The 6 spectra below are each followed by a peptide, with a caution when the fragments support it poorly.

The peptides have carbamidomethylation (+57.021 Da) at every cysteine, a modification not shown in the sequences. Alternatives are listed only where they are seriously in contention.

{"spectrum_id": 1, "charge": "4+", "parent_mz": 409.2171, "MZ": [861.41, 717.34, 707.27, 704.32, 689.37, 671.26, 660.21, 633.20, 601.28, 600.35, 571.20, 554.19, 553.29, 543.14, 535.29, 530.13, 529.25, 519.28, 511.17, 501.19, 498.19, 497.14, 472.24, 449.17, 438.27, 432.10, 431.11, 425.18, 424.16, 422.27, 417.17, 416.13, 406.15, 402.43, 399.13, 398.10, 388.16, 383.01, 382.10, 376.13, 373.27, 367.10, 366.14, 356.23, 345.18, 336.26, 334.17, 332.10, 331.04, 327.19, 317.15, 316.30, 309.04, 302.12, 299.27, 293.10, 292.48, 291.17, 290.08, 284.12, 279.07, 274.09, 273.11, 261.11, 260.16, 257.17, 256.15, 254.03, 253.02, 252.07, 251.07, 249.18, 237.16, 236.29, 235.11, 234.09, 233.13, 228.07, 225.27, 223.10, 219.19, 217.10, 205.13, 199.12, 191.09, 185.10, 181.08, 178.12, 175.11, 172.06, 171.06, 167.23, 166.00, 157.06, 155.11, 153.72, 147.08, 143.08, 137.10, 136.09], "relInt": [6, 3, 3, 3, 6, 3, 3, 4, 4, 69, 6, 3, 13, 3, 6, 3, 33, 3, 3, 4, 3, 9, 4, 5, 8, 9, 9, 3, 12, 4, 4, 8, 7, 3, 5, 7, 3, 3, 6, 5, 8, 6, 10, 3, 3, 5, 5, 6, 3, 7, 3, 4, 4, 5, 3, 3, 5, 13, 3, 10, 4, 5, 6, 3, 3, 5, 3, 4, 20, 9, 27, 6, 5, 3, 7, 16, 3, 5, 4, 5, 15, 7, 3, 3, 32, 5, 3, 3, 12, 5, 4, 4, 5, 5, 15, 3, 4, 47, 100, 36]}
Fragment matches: 155.11 is y1, 291.17 is y2, 438.27 is y3, 553.29 is y4, 689.37 is y5, 861.41 is y7, 431.11 is y7++, 382.10 is b3, 497.14 is b4, 660.21 is b5, 137.10 is y1-H2O, 535.29 is y4-H2O, 217.10 is a2, 136.09 is Imm-Y, 498.19 is b4 isotope, 554.19 is y4 isotope
Possible identities: {"MLHDYIGDK(+8.01)DFK(+8.01)K(+8.01)": "99%"}
Molecular formula: C55[13C]18H112N12[15N]6O21S; Precursor error: -0.2 ppm

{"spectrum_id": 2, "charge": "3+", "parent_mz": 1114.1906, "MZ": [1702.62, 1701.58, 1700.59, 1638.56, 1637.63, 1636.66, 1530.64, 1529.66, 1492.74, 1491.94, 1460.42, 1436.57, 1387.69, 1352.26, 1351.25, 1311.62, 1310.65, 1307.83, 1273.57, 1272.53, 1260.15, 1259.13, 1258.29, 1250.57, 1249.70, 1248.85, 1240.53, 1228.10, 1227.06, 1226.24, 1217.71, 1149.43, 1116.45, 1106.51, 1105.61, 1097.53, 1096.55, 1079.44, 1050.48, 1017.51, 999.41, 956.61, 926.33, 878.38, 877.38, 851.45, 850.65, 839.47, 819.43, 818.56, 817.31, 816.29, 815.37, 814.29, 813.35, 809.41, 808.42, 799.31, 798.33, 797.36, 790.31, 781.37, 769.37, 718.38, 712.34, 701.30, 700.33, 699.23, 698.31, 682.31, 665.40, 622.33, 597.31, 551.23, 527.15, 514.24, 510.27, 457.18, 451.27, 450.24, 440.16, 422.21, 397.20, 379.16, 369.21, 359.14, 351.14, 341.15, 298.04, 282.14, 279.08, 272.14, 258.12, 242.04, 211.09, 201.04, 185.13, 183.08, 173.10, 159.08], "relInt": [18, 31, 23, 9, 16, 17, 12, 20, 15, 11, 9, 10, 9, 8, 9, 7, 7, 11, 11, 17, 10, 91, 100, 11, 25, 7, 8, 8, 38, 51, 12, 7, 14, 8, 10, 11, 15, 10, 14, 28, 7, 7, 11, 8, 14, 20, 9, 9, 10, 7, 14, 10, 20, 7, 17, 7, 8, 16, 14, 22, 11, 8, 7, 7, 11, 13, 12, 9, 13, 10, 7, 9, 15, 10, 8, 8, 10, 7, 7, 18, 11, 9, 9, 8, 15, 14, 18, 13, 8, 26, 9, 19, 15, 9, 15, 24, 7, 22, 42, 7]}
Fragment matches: no ion series assigned
Possible identities: no peptide assigned

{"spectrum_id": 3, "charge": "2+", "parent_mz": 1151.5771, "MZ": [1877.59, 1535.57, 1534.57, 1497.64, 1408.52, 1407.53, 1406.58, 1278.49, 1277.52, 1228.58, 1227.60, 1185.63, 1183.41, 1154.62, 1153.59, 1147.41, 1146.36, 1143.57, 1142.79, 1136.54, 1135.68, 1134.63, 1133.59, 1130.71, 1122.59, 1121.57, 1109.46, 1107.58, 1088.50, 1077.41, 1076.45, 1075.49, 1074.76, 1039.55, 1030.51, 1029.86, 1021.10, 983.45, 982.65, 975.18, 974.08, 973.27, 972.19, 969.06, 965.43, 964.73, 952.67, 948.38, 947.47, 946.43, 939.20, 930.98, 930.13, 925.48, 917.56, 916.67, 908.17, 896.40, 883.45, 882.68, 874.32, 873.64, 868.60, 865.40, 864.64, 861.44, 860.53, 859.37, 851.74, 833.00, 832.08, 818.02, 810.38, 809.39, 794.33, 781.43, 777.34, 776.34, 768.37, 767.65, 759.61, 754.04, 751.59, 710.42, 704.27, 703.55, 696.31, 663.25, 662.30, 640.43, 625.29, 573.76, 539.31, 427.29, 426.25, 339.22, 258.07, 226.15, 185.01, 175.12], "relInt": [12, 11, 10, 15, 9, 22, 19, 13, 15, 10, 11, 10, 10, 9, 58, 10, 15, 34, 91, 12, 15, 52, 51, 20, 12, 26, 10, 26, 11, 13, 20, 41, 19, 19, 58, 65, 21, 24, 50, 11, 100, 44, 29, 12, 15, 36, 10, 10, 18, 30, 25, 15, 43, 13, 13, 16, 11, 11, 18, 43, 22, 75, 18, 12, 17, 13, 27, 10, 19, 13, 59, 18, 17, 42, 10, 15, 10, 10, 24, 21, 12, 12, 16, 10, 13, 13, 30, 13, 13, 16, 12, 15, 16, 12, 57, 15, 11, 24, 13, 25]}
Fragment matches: 226.15 is y2, 339.22 is y3, 426.25 is y4, 539.31 is y5, 640.43 is y6, 768.37 is y7, 896.40 is y8, 1227.60 is y11, 972.19 is y17++, 1029.86 is y18++, 625.29 is b5, 696.31 is b6, 809.39 is b7, 946.43 is b8, 1075.49 is b9, 573.76 is b10++, 1277.52 is b11, 1406.58 is b12, 1534.57 is b13, 832.08 is b14++, 882.68 is b15++, 982.65 is b17++, 781.43 is a7, 1142.79 is p-H2O++, 427.29 is y4 isotope, 810.38 is b7 isotope, 947.47 is b8 isotope, 1076.45 is b9 isotope, 1228.58 is y11 isotope, 1278.49 is b11 isotope, 1535.57 is b13 isotope
Possible identities: {"EDDR(+10.01)VAIHEAMEQQTISIAK(+8.01)": "99%"}
Molecular formula: C83[13C]12H158N22[15N]6O35S; Precursor error: +0.3 ppm

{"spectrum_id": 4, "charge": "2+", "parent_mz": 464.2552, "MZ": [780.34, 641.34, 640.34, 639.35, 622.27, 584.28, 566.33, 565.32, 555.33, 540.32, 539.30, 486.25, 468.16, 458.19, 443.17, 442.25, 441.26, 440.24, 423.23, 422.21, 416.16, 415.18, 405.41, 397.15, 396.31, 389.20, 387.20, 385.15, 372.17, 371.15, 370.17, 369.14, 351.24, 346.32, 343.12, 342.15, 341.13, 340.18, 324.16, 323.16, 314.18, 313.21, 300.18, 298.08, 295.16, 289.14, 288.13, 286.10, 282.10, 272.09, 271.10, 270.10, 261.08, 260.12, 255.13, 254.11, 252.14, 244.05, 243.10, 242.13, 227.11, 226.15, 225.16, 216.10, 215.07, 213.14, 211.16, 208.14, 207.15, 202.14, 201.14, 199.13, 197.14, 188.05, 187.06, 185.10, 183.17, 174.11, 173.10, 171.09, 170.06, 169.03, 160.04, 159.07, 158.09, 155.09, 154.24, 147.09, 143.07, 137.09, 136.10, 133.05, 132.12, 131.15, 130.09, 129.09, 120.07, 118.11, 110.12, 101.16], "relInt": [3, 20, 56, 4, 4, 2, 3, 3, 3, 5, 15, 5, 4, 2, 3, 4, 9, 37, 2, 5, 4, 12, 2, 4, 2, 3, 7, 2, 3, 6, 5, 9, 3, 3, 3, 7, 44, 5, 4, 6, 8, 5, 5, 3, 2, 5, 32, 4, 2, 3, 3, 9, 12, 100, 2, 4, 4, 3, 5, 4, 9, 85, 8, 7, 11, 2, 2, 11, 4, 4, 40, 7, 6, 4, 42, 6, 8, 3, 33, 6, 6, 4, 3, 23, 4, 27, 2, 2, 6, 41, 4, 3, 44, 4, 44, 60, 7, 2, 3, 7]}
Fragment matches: 155.09 is y1, 226.15 is y2, 341.13 is y3, 440.24 is y4, 539.30 is y5, 640.34 is y6, 288.13 is b2, 389.20 is b3, 137.09 is y1-H2O, 208.14 is y2-H2O, 323.16 is y3-H2O, 422.21 is y4-H2O, 270.10 is b2-H2O, 371.15 is b3-H2O, 260.12 is a2, 159.07 is Imm-W, 441.26 is y4 isotope, 540.32 is y5 isotope, 641.34 is y6 isotope
Possible identities: {"TWTVVDAK(+8.01)": "99%"}
Molecular formula: C36[13C]6H66N8[15N]2O13; Precursor error: +0.6 ppm

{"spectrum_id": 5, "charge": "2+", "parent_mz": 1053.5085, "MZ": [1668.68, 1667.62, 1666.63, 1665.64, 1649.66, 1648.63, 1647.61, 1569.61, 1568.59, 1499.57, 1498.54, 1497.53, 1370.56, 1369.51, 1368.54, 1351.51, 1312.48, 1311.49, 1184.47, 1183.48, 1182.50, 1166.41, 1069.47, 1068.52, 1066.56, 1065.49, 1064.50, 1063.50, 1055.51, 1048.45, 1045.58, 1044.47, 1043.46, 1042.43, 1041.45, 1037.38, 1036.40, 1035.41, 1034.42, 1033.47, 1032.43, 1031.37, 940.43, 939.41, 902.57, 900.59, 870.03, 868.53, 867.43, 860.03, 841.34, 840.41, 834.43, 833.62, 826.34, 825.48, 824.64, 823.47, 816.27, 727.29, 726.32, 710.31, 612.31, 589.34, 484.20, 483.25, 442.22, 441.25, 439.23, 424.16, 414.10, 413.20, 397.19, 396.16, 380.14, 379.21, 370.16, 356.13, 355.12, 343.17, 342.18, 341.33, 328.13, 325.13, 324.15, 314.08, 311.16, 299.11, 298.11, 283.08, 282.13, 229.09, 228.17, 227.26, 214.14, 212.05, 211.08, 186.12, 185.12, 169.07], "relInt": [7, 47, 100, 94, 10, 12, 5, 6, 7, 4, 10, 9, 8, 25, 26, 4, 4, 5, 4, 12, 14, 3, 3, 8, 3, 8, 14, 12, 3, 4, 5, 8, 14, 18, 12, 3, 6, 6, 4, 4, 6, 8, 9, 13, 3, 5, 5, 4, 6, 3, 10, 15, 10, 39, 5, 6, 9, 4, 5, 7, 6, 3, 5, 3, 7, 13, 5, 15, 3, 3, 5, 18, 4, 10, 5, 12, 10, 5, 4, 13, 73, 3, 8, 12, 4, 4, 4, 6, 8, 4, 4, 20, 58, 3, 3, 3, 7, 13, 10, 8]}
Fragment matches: 185.12 is y1, 299.11 is y2, 370.16 is y3, 483.25 is y4, 612.31 is y5, 726.32 is y6, 840.41 is y7, 939.41 is y8, 1068.52 is y9, 1182.50 is y10, 1311.49 is y11, 1368.54 is y12, 1497.53 is y13, 1568.59 is y14, 1665.64 is y15, 833.62 is y15++, 228.17 is b2, 342.18 is b3, 441.25 is b4, 282.13 is y2-NH3, 1351.51 is y12-NH3, 1648.63 is y15-NH3, 211.08 is b2-NH3, 324.15 is b3-H2O, 325.13 is b3-NH3, 424.16 is b4-NH3, 314.08 is a3, 413.20 is a4, 710.31 is a7, 442.22 is b4 isotope, 841.34 is y7 isotope, 940.43 is y8 isotope, 1069.47 is y9 isotope, 1183.48 is y10 isotope, 1312.48 is y11 isotope, 1369.51 is y12 isotope, 1498.54 is y13 isotope, 1569.61 is y14 isotope, 1649.66 is y15-NH3 isotope, 1666.63 is y15 isotope
Possible identities: {"INNVPAEGENEVNNELANR(+10.01)": "99%"}
Molecular formula: C79[13C]6H138N24[15N]4O34; Precursor error: +0.5 ppm

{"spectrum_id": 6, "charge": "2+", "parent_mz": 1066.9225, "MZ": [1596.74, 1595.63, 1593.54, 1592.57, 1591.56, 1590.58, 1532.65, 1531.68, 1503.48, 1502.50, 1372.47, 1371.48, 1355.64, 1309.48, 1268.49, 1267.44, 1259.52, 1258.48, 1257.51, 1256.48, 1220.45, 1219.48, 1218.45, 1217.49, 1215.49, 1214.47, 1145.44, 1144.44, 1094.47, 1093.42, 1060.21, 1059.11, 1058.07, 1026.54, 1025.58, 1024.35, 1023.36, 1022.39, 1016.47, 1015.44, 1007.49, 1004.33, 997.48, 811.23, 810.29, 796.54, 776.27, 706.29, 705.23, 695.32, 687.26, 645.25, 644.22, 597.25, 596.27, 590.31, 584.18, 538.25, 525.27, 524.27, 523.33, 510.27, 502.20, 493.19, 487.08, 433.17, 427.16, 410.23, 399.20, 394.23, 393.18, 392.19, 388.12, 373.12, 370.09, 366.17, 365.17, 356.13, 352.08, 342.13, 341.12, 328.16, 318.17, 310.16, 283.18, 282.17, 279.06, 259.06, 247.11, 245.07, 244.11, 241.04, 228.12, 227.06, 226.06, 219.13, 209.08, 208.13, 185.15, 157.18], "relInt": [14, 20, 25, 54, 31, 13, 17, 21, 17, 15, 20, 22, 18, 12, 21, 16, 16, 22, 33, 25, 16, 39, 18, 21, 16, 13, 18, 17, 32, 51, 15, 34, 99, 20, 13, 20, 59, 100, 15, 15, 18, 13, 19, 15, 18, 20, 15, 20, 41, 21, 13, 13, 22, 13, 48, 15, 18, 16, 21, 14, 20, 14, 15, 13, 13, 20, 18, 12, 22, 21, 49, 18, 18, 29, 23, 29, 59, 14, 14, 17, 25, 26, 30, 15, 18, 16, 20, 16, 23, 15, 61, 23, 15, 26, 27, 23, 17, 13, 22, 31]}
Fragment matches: 318.17 is y2, 433.17 is y3, 596.27 is y4, 695.32 is y5, 810.29 is y6, 1022.39 is y8, 1093.42 is y9, 1256.48 is y10, 1371.48 is y11, 1502.50 is y12, 244.11 is b2, 373.12 is b3, 502.20 is b4, 226.06 is b2-H2O, 356.13 is b3-NH3, 1058.07 is p-H2O++, 597.25 is y4 isotope, 1023.36 is y8 isotope, 1094.47 is y9 isotope, 1372.47 is y11 isotope
Possible identities: {"DQEEEMDYAPDDVYDYK(+8.01)": "99%"}
Molecular formula: C85[13C]6H125N17[15N]2O38S; Precursor error: +0.4 ppm

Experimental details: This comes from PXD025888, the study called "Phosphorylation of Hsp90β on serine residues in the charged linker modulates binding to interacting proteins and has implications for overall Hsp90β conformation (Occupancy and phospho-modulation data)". The specimen is from Homo sapiens. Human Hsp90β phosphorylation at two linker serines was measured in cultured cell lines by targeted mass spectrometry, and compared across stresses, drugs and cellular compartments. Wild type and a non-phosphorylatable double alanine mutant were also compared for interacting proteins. Recorded on Orbitrap Fusion. Low-resolution MS/MS; allow 0.5 m/z on fragment masses.